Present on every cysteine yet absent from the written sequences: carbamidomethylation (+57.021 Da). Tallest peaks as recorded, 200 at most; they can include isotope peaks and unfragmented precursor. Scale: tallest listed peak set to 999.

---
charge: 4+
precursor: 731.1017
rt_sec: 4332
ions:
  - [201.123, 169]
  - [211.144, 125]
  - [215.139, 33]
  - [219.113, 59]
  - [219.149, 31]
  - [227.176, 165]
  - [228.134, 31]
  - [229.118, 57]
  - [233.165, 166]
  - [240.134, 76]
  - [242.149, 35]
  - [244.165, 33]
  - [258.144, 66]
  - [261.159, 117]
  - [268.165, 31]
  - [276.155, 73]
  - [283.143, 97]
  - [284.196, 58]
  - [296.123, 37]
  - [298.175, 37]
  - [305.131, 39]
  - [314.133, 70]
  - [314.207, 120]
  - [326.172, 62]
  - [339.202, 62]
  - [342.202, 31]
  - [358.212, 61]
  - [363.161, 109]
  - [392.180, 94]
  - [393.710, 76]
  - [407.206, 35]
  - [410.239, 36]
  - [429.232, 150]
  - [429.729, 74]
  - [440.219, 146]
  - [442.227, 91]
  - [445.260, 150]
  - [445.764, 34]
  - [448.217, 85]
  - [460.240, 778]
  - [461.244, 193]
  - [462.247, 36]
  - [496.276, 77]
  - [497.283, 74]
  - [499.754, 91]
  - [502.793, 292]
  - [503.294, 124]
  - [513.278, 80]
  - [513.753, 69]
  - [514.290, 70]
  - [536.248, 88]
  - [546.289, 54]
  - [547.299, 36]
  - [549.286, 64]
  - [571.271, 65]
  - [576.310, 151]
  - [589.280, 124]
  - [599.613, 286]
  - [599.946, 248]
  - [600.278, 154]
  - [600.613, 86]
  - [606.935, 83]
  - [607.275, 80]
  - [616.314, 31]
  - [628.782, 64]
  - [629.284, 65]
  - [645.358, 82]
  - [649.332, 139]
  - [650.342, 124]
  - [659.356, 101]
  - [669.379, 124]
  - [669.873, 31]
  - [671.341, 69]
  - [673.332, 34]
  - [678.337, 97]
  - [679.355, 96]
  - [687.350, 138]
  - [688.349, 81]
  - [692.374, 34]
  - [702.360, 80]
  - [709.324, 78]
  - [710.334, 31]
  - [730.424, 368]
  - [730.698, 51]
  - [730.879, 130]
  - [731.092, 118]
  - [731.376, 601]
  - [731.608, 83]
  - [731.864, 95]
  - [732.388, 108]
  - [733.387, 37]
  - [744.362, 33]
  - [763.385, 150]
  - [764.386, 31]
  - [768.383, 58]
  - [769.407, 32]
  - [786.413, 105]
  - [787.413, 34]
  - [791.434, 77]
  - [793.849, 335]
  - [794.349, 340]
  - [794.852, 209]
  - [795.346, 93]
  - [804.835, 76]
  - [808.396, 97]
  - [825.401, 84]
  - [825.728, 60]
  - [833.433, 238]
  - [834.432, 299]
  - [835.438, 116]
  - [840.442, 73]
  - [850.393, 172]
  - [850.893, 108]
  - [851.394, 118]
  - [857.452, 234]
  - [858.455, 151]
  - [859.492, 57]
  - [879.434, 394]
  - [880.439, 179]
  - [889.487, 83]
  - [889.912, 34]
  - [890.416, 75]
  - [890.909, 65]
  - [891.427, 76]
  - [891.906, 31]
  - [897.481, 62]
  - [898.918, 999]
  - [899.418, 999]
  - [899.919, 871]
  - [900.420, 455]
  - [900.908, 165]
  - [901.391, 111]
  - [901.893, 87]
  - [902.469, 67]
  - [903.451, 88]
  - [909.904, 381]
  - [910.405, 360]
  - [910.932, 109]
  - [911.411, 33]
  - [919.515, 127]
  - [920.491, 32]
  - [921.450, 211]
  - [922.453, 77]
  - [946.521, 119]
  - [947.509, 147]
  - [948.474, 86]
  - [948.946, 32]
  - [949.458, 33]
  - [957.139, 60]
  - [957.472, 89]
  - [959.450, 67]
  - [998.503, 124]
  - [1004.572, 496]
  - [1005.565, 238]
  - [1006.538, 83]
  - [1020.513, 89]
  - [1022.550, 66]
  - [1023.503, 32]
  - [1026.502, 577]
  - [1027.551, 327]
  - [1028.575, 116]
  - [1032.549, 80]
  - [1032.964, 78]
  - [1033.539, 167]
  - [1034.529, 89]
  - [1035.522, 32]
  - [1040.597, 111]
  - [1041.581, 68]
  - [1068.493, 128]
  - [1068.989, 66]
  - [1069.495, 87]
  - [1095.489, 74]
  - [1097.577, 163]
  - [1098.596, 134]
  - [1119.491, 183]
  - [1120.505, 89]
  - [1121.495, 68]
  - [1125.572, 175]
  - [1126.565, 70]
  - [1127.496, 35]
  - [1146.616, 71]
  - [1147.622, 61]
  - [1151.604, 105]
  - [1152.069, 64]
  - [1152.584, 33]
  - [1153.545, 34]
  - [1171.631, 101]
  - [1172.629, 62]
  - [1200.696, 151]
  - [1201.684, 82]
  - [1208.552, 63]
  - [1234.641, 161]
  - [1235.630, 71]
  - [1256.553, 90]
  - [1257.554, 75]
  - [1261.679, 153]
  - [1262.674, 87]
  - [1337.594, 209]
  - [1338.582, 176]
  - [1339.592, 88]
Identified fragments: no assignments
Peptide call: no peptide assigned
Measured neutral mass: 2920.378 Da

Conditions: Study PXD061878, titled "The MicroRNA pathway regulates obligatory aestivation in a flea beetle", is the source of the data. The sample derives from Psylliodes chrysocephalus. Sample conditions: material: whole body, adult females (pool of 4). Protein cleavage by trypsin. For these measurements the instrument was Q Exactive and fragmentation was done by HCD.